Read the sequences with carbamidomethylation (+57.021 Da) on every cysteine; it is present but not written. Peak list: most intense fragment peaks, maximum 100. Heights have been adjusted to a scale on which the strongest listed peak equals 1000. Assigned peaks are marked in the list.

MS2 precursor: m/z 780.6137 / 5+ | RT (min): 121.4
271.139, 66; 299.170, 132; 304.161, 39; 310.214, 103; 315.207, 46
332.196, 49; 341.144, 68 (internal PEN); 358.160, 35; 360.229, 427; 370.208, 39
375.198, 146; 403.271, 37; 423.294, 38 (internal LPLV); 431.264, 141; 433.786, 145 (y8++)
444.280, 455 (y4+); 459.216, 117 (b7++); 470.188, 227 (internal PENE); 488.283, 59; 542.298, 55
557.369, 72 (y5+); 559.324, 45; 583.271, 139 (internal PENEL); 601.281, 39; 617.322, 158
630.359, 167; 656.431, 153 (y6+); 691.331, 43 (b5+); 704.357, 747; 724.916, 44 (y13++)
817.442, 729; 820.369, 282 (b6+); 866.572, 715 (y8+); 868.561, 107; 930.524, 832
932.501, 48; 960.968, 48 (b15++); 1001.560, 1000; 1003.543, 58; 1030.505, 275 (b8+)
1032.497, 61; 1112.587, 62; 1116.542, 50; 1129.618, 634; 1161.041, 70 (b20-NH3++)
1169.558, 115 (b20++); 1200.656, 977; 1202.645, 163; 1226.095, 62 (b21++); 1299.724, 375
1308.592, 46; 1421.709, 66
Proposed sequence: QRYWGEPIPIIHWEDGTSTALPENELPLVLPVTK - 0.90
Modifications: none
Elemental formula: C181H276N44O52
Calculated mass: 3898.0305 Da
Precursor error: +0.4 ppm
Matched intensity: 28%
Bonds covered: 11 of 33
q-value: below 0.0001
From protein: Leucine--tRNA ligase (leuS, Q8DS85)
Species: Streptococcus mutans
Neutral mass: 3898.032 Da
Residues the ladder does not order: Q1-G5, P9-D15, G16-A20, P22-L26, P27-L28, P31-K34
Likely also present: FLVAQALLSELAER, charge 2, m/z 780.44; its peaks: 304.161 (y2+); 360.229 (b3+); 375.198 (y3+); 431.264 (b4+); 488.283 (y4+); 559.324 (b5+); 617.322 (y5+); 630.359 (b6+); 704.357 (y6+); 817.442 (y7+); 930.524 (y8+); 1001.560 (y9+); 1129.618 (y10+); 1200.656 (y11+); 1299.724 (y12+)

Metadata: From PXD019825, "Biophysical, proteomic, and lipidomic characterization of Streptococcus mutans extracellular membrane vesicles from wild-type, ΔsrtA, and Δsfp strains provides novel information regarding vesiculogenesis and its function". Sample from Streptococcus mutans serotype C. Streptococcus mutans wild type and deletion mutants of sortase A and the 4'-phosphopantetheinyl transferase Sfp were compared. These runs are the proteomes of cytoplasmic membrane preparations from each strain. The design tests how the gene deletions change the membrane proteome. Sample conditions: material: cytoplasmic membrane; medium: Terleckyj defined medium; genotype: srtA deletion. Proteolysis: trypsin. For these measurements the instrument was Q Exactive HF.